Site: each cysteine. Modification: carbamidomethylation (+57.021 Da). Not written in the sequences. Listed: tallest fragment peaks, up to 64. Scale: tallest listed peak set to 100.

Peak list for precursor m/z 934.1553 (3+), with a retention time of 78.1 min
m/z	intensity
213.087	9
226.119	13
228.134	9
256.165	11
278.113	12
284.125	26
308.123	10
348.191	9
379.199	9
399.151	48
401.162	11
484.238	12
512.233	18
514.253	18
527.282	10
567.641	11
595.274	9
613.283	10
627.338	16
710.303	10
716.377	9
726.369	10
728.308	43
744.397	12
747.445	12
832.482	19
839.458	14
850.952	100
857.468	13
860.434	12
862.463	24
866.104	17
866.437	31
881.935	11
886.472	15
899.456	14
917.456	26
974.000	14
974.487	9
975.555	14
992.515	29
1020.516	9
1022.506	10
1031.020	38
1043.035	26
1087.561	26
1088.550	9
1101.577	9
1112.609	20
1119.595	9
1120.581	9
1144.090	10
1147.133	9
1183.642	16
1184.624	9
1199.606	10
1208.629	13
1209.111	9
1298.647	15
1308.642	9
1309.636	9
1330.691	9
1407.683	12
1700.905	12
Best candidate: IAAEELINLANQLSNDEKVDLQTMK - fairly high, 90%
Precursor mass error: +4.2 ppm
Matched intensity: 22%
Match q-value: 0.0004
Neutral mass: 2799.444 Da
Ion assignments: b3 at 256.165, y3 at 379.199, b5 at 514.253, b6 at 627.338, y15++ at 881.935, y16++ at 917.456, y17++ at 974.000, y18-NH3++ at 1022.506, y18++ at 1031.020, y19++ at 1087.561, y20++ at 1144.090, y21-H2O++ at 1199.606, y21++ at 1208.629, y12 at 1407.683

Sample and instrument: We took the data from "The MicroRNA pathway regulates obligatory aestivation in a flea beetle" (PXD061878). The biological source of the sample is Psylliodes chrysocephalus. Sample conditions: material: whole body, adult females (pool of 4). The peptides result from digestion with trypsin. Spectra from Q Exactive, fragmentation method HCD.